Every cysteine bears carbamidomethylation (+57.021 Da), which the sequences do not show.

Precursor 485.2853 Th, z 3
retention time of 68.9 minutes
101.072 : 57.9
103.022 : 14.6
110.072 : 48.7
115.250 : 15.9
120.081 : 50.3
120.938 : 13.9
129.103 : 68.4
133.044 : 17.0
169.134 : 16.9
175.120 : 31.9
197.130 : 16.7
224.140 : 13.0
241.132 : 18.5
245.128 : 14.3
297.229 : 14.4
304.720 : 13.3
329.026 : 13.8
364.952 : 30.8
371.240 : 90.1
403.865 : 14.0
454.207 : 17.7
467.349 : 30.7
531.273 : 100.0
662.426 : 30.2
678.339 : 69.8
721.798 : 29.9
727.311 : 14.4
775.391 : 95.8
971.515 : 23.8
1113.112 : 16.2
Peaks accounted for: y1 (175.120), y3 (371.240), y4 (531.273), y5 (678.339), y6 (775.391), y8 (971.515), b2-18 (224.140), b6-17 (662.426), a1 (101.072), PV-28 internal (169.134), PV internal (197.130), PF internal (245.128), immonium F (120.081), immonium C(cam) (133.044)
Proposed sequence: QLIKPVPFCPVR (0.99)
PTMs: only the fixed ones
Theoretical neutral mass: 1452.8275 Da
Share of listed intensity explained: 63%
Bond coverage: 6 of 11
Measured neutral mass: 1452.834 Da

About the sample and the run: The sample analysed here came from Homo sapiens. Experimental condition: strain: U2OS; material: cells; method: Q Exactive HF. Peptides were produced with trypsin as the protease. Note that fragmentation was by HCD.